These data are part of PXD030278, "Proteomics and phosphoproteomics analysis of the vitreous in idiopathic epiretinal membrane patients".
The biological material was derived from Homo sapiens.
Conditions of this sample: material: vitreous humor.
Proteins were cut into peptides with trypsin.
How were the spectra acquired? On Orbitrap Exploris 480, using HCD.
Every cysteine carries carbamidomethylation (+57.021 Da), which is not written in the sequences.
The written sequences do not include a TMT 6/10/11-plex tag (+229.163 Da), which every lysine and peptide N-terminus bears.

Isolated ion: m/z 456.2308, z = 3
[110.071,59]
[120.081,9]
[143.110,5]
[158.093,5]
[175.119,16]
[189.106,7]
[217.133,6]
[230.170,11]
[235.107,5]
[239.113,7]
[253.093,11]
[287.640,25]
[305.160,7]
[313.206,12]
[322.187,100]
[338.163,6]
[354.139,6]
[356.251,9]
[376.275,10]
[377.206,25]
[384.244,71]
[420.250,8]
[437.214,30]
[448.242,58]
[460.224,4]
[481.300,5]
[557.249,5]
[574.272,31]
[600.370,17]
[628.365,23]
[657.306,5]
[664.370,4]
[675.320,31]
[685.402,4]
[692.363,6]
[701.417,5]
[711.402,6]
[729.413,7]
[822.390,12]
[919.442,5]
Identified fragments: 175.12: y1; 322.19: y2; 437.21: y3; 574.27: y4; 287.64: y4^2; 675.32: y5; 338.16: y5^2; 822.39: y6; 919.44: y7; 460.22: y7^2; 377.21: b1; 448.24: b2; 692.36: b4; 158.09: y1-NH3; 305.16: y2-NH3; 557.25: y4-NH3; 657.31: y5-H2O; 384.24: b2-CH4SO; 481.30: b3-CH4SO; 628.37: b4-CH4SO; 729.41: b5-CH4SO; 420.25: a2; 664.37: a4; 239.11: internal TH; 253.09: internal HD; 354.14: internal THD; 110.07: immonium H; 120.08: immonium F; 230.17: tag ion
Leading candidate: M[Oxidation]APFTHDFR (0.99)
Molecular formula: C59[13C]4H92N15[15N]O16S
Calculated monoisotopic mass: 1365.6702 Da
Error: +0.2 ppm
Matched intensity: 87%
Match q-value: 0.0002
Taxon: Homo sapiens
Measured neutral mass: 1365.671 Da